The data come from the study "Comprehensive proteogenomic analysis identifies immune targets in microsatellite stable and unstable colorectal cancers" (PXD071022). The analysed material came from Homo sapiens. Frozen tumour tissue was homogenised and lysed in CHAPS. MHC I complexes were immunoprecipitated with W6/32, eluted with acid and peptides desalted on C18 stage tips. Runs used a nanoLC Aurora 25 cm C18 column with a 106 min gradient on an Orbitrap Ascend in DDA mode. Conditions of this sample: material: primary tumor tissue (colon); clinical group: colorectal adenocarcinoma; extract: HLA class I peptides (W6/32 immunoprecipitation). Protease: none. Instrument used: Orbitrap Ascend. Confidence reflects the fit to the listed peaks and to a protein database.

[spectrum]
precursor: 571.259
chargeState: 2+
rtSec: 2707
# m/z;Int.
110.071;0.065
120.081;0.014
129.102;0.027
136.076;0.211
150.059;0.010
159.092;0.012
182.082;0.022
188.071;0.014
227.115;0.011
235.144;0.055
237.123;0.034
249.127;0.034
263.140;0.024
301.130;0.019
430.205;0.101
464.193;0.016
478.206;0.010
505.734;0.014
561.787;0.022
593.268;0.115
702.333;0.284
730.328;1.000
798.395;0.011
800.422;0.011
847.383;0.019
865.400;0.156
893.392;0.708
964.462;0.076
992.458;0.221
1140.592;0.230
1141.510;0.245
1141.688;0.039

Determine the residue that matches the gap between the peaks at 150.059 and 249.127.
The residue matching the gap of 99.068 is valine (V), residue mass 99.068.

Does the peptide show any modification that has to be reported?
No modification to report.

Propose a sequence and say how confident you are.
SRADYHYVM, 99%

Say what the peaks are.
730.33 -> b6 | 893.39 -> b7 | 702.33 -> a6 | 1141.51 -> precursor | 992.46 -> b8 | 136.08 -> imm. Y | 865.40 -> a7 | 593.27 -> b5 | 430.21 -> b4 | 964.46 -> a8 | 110.07 -> imm. H | 235.14 -> internal YV-CO | 249.13 -> y2 | 263.14 -> internal YV | 301.13 -> internal YH | 464.19 -> internal YHY | 227.12 -> b2-NH3 | 150.06 -> y1

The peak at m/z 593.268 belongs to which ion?
m/z 593.268 is identified as b5, representing the first 5 residues (SRADY), charge 1+.

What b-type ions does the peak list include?
b4, b5, b6, b7 and b8.

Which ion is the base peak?
Peak at m/z 730.328, assigned b6: the first 6 residues (SRADYH), charge 1+.